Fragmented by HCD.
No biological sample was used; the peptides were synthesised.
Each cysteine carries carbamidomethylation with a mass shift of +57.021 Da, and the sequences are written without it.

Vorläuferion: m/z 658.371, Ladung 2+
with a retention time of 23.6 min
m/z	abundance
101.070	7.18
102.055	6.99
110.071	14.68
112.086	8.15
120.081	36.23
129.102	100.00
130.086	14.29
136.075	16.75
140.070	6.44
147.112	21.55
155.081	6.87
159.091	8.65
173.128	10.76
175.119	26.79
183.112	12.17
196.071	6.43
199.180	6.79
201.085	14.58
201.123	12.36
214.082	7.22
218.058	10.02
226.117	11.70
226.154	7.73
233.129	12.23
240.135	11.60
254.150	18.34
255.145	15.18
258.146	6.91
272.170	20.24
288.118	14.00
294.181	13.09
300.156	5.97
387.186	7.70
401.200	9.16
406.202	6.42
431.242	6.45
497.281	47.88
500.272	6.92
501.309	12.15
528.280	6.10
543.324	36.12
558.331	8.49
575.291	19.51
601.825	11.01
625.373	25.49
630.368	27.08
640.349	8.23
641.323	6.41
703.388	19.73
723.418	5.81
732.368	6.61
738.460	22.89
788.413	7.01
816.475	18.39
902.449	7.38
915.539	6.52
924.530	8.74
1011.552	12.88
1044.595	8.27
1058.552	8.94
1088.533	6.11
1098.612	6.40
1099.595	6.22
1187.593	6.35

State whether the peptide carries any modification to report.
The answer is no.

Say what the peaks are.
147.112: y1 | 294.181: y2 | 431.242: y3 | 575.291: y5 | 703.388: y6 | 816.475: y7 | 915.539: y8 | 1044.595: y9 | 601.825: y11++ | 201.123: b2 | 401.200: b4 | 500.272: b5 | 129.102: y1-H2O | 130.086: y1-NH3 | 1098.612: y10-NH3 | 183.112: b2-H2O | 254.150: b3-H2O | 173.128: a2 | 288.118: internal-SAE | 300.156: internal-AEV | 387.186: internal-SAEV | 102.055: imm(E) | 110.071: imm(H) | 120.081: imm(F)

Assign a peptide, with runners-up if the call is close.
- LSAEVIKGSHFK: 99%

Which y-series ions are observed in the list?
y1, y2, y3, y5, y6, y7, y8, y9 and y11.

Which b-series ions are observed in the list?
b2, b4 and b5.